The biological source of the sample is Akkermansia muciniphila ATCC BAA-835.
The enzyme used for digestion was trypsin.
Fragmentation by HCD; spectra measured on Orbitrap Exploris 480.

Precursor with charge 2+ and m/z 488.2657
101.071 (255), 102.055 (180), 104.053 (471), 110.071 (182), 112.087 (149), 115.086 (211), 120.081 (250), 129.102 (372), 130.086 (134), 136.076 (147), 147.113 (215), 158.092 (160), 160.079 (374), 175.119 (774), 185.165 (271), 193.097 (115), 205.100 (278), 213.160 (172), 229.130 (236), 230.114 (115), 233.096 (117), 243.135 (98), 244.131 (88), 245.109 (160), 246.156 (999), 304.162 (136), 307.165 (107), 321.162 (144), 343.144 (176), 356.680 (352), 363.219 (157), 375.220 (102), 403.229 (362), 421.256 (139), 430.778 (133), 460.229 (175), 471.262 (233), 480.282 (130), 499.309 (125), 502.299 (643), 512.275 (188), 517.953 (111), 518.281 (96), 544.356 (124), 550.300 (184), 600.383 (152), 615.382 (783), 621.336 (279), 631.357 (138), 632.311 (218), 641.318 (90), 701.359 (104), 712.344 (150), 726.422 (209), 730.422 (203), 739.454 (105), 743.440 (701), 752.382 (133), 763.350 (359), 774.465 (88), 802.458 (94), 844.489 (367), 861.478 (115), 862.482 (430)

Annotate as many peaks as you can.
[(175.119, "y1 +R"), (304.162, "y2 +E"), (403.229, "y3 +V"), (502.299, "y4 +V"), (615.382, "y5 +L"), (743.440, "y6 +Q"), (844.489, "y7 +T"), (233.096, "b2 +MT"), (158.092, "y1-17"), (363.219, "y6-18^2"), (343.144, "b3-18"), (205.100, "a2"), (101.071, "immonium Q"), (102.055, "immonium E"), (104.053, "immonium M"), (112.087, "immonium R-17")]

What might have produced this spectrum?
MTQLVVER (very likely)
Looks chimeric with: FARHEAMAEFVR, charge 3, m/z 488.58; its peaks: y3 421.256, b4 512.275, y4 550.300, y5 621.336, b5 641.318